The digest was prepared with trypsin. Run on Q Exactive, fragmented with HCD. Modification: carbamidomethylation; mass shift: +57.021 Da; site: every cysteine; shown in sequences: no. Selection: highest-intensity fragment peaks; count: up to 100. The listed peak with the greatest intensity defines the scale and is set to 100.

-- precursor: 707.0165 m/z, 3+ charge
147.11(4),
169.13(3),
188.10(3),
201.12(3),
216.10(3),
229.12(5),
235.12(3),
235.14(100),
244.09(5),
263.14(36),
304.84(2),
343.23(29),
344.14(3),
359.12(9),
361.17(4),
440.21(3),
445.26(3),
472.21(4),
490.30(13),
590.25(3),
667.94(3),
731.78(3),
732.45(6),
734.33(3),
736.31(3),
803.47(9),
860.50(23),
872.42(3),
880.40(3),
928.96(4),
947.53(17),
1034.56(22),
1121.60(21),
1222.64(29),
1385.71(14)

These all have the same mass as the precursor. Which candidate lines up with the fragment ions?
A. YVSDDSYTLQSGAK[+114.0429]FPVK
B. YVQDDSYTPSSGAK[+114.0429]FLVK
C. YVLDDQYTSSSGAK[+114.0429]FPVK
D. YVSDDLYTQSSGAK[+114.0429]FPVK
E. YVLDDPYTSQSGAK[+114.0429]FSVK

(C)
The b and y ions that match come to 9 for A, 3 for B, 15 for C, 10 for D and 4 for E.

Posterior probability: 99%
Peak labels: y1 (147.11), int. LD-CO (201.12), int. SGA (216.10), int. LD (229.12), a2 (235.14), int. DQ (244.09), b2 (263.14), y3 (343.23), int. LDD (344.14), int. DDQ (359.12), int. LDDQ (472.21), y4 (490.30), y5 (732.45), b6 (734.33), y6 (803.47), y7 (860.50), y15++ (872.42), b15-NH3++ (880.40), y16++ (928.96), y8 (947.53), y9 (1034.56), y10 (1121.60), y11 (1222.64), y12 (1385.71)